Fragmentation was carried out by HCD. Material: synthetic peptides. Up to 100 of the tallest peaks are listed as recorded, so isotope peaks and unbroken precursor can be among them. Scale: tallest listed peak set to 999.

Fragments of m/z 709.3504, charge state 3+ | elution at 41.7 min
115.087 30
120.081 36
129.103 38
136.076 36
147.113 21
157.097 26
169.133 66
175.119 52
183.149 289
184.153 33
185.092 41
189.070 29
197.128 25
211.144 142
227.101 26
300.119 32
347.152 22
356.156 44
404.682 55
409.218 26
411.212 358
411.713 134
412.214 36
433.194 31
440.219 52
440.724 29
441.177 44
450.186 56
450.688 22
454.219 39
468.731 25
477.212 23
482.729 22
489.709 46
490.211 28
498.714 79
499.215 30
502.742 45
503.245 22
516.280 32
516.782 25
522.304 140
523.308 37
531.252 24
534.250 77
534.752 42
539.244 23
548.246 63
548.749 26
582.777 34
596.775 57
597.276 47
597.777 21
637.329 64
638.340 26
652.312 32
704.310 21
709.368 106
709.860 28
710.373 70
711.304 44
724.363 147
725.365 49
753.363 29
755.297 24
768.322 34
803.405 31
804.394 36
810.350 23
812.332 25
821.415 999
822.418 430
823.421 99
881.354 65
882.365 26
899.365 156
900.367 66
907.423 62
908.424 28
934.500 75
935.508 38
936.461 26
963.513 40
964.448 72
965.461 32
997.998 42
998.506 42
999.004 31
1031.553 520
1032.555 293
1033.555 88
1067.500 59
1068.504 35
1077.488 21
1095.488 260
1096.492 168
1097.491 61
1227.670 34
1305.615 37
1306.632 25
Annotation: 175.119 y1; 409.218 y3; 522.304 y4; 637.329 y5; 724.363 y6; 821.415 y7; 411.212 y7²⁺; 934.500 y8; 1031.553 y9; 516.280 y9²⁺; 1227.670 y11; 997.998 y20²⁺; 189.070 b2; 812.332 b9; 899.365 b10; 450.186 b10²⁺; 498.714 b11²⁺; 1095.488 b12; 548.246 b12²⁺; 596.775 b13²⁺; 1305.615 b14; 803.405 y7-H2O; 804.394 y7-NH3; 881.354 b10-H2O; 441.177 b10-H2O²⁺; 489.709 b11-H2O²⁺; 1077.488 b12-H2O; 539.244 b12-H2O²⁺; 1067.500 a12; 157.097 PS-CO internal; 169.133 PV-CO internal; 183.149 PL-CO internal; 185.092 PS internal; 197.128 PV internal; 211.144 PL internal; 300.119 PSD internal; 120.081 F immonium; 184.153 PL-CO internal 13C; 411.713 y7²⁺ 13C; 412.214 y7²⁺ 13C2; 450.688 b10²⁺ 13C; 490.211 b11-H2O²⁺ 13C; 499.215 b11²⁺ 13C; 516.782 y9²⁺ 13C; 523.308 y4 13C; 548.749 b12²⁺ 13C; 597.276 b13²⁺ 13C; 597.777 b13²⁺ 13C2; 725.365 y6 13C; 822.418 y7 13C; 823.421 y7 13C2; 882.365 b10-H2O 13C; 900.367 b10 13C; 935.508 y8 13C; 998.506 y20²⁺ 13C; 999.004 y20²⁺ 13C2; 1032.555 y9 13C; 1033.555 y9 13C2; 1068.504 a12 13C; 1096.492 b12 13C; 1097.491 b12 13C2
Peptide candidates:
1) MGPSASSHGSPVPLPSDLSFR (very high, 99%)
Elemental formula: C92H144N26O30S
Calculated mass: 2125.0262 Da
Mass error: +1.5 ppm
Bonds covered: 13 of 20
Measured neutral mass: 2125.029 Da